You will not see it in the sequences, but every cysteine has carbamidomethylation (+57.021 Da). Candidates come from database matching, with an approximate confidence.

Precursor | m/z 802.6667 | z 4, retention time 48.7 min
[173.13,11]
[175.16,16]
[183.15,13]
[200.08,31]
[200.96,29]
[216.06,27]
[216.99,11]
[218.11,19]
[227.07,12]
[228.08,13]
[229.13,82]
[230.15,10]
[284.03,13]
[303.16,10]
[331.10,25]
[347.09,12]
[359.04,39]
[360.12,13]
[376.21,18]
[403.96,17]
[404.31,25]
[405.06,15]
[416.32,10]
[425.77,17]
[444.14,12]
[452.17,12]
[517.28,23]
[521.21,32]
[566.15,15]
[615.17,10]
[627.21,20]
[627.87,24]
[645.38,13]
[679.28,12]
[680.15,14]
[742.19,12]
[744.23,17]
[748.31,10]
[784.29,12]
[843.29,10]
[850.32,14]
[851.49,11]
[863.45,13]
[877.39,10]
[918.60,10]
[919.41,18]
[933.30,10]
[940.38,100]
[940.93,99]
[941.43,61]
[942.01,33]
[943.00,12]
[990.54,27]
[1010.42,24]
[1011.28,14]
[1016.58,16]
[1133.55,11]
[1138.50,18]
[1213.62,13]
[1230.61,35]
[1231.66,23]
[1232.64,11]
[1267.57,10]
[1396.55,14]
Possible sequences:
#1 NIKPLLSTFSQVPGSENEKKCTLDQAFR: 0.90
Modifications: only the fixed ones | Bonds covered: 12 of 27 | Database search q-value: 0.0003 | Protein: THO complex subunit 1 (THOC1, Q96FV9) | Position in protein: 29-56 | Organism: Homo sapiens | Neutral mass: 3206.638 Da | Stretches of unproven order: N1-I2, K3-P4, S7-V12, P13-G14, S15-K19, L23-D24, Q25-F27
Annotation: 175.16: y1 | 200.08: a2 | 227.07: b4^2 | 228.08: b2 | 376.21: y3-NH3 | 521.21: y4 | 566.15: b5 | 679.28: b6 | 742.19: b14^2 | 850.32: y7 | 863.45: y14^2 | 919.41: y24^3 | 940.38: y16^2 | 1010.42: y8 | 1011.28: y8+i | 1138.50: y9 | 1230.61: b22^2

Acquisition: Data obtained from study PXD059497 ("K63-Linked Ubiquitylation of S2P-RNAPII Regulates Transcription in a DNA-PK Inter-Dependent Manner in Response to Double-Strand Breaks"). This sample is of Homo sapiens origin. Sample conditions: strain: U2OS; material: cell lysate immunoprecipitate; treatment: untreated control; antibody: control IgG; extract: immunoprecipitation, on-bead digestion. Digestion protease: trypsin. Setup: Orbitrap Fusion Lumos, HCD. Fragment masses are of low resolution, good to about 0.5 m/z.